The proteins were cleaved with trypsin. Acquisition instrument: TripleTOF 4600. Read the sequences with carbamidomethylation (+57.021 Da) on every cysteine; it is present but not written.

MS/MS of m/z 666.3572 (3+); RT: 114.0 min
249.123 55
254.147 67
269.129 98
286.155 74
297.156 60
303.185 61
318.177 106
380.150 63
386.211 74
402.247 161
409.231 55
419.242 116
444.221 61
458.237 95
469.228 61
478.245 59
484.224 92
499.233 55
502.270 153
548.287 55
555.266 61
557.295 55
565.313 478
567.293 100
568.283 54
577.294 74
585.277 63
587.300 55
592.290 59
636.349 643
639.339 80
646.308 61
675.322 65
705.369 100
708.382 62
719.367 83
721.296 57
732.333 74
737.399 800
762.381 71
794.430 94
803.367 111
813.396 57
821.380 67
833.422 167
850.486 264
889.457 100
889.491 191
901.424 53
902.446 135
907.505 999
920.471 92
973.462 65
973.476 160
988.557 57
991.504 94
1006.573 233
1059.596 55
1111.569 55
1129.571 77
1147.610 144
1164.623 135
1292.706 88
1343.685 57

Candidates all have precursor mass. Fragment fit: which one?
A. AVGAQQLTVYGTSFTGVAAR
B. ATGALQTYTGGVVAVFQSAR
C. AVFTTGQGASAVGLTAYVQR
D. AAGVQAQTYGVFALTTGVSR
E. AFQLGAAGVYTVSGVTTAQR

The answer is C, AVFTTGQGASAVGLTAYVQR.

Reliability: 0.99
What each peak is: internal-FT = 249.123, y2-NH3 = 286.155, y2 = 303.185, b3 = 318.177, y3 = 402.247, b5-H2O = 502.270, y4-NH3 = 548.287, y4 = 565.313, b6 = 577.294, y5 = 636.349, b7 = 705.369, y6 = 737.399, b8 = 762.381, b9 = 833.422, y7 = 850.486, y8-H2O = 889.491, b10-H2O = 902.446, y8 = 907.505, b11-H2O = 973.476, y9-H2O = 988.557, b11 = 991.504, y9 = 1006.573, y10-H2O = 1059.596, b13-H2O = 1129.571, y11-NH3 = 1147.610, y11 = 1164.623, y13 = 1292.706, b15-H2O = 1343.685